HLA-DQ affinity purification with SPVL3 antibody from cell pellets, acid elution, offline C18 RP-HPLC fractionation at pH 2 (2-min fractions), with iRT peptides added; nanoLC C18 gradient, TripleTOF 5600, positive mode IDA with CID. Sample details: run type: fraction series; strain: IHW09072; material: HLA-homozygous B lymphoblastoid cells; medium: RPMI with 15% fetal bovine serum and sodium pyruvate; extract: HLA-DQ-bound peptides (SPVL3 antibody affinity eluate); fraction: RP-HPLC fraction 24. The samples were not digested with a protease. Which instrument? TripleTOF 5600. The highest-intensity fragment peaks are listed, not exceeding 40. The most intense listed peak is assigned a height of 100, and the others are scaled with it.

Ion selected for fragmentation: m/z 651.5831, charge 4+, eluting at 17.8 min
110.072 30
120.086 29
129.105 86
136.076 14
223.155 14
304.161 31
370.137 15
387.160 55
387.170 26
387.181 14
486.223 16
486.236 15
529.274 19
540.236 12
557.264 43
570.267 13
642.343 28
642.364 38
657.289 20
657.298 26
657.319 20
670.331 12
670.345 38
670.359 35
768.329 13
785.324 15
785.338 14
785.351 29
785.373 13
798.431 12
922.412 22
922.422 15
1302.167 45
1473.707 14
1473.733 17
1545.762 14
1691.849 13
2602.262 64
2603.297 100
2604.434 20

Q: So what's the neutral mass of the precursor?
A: It comes to 2602.303 Da, via (m/z − 1.00728) × 4.

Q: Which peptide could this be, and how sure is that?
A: RDDVALKNFAKYFLHQSHEER
Match confidence: 0.99
Other contenders: nothing close

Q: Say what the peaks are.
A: y2 +ER 304.161, y4 +HE 570.267, y5 +S 657.298, y6 +Q 785.351, y7 +H 922.412, y11 1473.733, y13 +FA 1691.849, b3 +RDD 387.160, b4 +V 486.236, b5 +A 557.264, b6 +L 670.345, b7 +K 798.431, y6-NH3 768.329, b3-NH3 370.137, b5-NH3 540.236, a5 529.274, a6 642.364, precursor 2+ 1302.167, precursor 2603.297, imm H 110.072, imm Y 136.076